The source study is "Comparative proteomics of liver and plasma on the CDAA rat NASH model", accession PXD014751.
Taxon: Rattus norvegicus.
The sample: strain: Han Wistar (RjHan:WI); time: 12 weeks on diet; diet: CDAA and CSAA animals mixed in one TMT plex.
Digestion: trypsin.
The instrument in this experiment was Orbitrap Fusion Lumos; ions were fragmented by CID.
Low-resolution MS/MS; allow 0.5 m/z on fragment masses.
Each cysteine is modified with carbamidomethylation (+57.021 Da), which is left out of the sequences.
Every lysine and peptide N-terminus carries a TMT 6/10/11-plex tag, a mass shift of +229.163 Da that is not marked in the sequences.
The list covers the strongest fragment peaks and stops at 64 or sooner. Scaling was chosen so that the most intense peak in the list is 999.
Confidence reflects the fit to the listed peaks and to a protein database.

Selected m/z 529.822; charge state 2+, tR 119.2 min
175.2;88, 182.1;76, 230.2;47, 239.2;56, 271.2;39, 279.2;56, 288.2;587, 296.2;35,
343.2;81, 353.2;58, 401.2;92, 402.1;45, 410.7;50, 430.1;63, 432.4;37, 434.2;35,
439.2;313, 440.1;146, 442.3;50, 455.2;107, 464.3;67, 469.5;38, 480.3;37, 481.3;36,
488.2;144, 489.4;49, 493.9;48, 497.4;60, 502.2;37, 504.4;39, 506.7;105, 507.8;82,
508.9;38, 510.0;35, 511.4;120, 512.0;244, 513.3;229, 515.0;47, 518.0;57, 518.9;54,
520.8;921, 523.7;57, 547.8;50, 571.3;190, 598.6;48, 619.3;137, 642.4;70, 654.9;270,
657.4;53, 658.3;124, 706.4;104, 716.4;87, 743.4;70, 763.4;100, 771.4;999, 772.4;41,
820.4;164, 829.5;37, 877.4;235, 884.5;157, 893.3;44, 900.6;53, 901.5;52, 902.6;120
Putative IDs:
* LVEAELR, 95%
Chemical formula: C44[13C]4H84N11[15N]O14
Share of listed intensity explained: 45%
Cleavages seen: 6 of 6
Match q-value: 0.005
Protein match: Protein phosphatase 1 regulatory subunit 21 (Ppp1r21, F1LYZ8)
Observed mass: 1057.629 Da
Identified fragments:
175.2 y1
271.2 y2-NH3
288.2 y2
343.2 b1
442.3 b2
488.2 y4
489.4 y4 isotope
520.8 precursor-H2O 2+
571.3 b3
642.4 b4
716.4 y6
771.4 b5
772.4 b5 isotope
884.5 b6